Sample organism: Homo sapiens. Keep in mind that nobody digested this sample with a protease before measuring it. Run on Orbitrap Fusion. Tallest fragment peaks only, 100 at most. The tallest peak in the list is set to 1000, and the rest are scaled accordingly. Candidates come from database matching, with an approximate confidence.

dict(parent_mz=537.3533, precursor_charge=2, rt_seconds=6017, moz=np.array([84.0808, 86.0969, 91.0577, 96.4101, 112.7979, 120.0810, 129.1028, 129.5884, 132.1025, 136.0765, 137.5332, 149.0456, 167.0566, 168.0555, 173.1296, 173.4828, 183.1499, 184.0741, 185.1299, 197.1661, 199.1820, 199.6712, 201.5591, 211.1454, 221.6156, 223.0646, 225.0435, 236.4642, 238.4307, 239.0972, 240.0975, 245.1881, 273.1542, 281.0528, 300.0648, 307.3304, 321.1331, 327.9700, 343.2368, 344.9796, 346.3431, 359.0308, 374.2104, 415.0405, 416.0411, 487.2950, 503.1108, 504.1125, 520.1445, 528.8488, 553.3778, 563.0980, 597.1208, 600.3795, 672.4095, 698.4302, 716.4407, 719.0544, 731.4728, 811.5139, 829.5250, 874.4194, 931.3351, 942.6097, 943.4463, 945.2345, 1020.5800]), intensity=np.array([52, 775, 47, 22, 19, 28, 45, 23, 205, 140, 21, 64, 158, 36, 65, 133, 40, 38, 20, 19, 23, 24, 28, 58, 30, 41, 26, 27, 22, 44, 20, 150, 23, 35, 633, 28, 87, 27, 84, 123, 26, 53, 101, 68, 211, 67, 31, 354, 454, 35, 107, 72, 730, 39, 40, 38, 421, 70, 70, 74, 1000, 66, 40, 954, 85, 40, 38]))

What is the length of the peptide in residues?
Peptide length = 9 residues.

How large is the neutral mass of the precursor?
By the relation M = (m/z − 1.00728) × 2, M is 1072.692 Da.

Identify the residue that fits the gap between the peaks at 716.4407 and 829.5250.
Gap: 113.0843 | Match: leucine or isoleucine (L/I) | Residue mass: 113.0841

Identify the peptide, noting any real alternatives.
KTLPIYLLL
Reliability: 99%
Other possibilities: none close

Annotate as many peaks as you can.
b7 = 829.5250 | b8 = 942.6097 | immonium L/I = 86.0969 | b6 = 716.4407 | y1 = 132.1025 | y2 = 245.1881 | immonium Y = 136.0765 | b5 = 553.3778 | internal PIY = 374.2104 | b3 = 343.2368 | b7-H2O = 811.5139 | y6 = 731.4728 | internal LPIY = 487.2950 | internal LP = 211.1454 | immonium K-NH3 = 84.0808 | internal LP-CO = 183.1499 | internal PIYLL = 600.3795 | b6-H2O = 698.4302 | p-NH3++ = 528.8488

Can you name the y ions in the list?
y1, y2 and y6.

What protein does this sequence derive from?
Proteoglycan 4 (PRG4, Q92954), residues 4 to 12.

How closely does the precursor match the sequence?
m/z calculated: 537.3521. Resulting error: +2.3 ppm.

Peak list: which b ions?
b3, b5, b6, b7 and b8.